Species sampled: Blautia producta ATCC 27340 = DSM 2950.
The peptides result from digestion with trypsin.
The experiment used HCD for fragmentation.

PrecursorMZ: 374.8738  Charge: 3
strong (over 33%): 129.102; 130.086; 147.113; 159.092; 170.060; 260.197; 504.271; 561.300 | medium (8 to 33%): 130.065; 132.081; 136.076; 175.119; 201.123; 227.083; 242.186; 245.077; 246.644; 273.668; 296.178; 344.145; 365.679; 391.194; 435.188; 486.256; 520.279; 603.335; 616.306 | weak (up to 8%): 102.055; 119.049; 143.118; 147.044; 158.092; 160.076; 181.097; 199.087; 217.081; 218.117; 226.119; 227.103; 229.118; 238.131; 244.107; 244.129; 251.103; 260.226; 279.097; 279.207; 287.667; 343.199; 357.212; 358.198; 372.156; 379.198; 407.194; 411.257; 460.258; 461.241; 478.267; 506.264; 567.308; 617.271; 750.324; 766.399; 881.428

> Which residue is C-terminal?
It is lysine (K).

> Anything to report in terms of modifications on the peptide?
Yes, it is modified: deamidation on N3.

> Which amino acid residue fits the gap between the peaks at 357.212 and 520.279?
Subtraction gives 163.067, which matches the residue mass of tyrosine (Y) (163.063).

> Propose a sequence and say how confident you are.
IKN(deam)YVEDLK (confidence 99%)

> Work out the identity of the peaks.
102.055 imm(E), 129.102 y1-H2O, 130.086 y1-NH3, 136.076 imm(Y), 147.113 y1, 242.186 b2, 260.197 y2, 344.145 int(VED), 357.212 b3, 358.198 y3-NH3, 407.194 int(KN(deam)Y), 486.256 y4-H2O, 504.271 y4, 506.264 int(KN(deam)YV), 520.279 b4, 603.335 y5, 766.399 y6, 881.428 y7

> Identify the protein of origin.
Large ribosomal subunit protein uL29 (rpmC, A0ABX6JFJ2), residues 3 to 11.

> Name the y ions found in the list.
y1, y2, y4, y5, y6 and y7.

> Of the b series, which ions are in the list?
b2, b3 and b4.

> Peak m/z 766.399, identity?
The ion at m/z 766.399 is y6, corresponding to the last 6 residues (YVEDLK), charge 1+.